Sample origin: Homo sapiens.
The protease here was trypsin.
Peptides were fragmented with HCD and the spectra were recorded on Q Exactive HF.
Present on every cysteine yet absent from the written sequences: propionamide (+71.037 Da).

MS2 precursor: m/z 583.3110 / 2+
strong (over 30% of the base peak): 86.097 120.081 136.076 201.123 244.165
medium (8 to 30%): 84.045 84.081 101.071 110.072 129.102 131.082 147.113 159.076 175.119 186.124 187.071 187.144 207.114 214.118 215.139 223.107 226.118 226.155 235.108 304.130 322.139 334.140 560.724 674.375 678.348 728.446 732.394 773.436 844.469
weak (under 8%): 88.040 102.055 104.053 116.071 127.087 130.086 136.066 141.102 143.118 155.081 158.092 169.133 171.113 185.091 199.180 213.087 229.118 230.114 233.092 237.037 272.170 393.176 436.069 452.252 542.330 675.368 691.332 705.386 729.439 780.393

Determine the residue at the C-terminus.
K, lysine.

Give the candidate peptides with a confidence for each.
ASYAVSETIPK 99%

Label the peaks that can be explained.
84.045 imm E-H2O | 84.081 imm K-NH3 | 86.097 imm L/I | 102.055 imm E | 129.102 y1-H2O | 130.086 y1-NH3 | 131.082 a2 | 136.076 imm Y | 147.113 y1 | 159.076 b2 | 226.155 y2-H2O | 244.165 y2 | 304.130 b3-H2O | 322.139 b3 | 393.176 b4 | 674.375 y6 | 773.436 y7 | 844.469 y8

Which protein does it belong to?
Xaa-Pro aminopeptidase 1 (XPNPEP1, Q9NQW7), residues 294 to 304.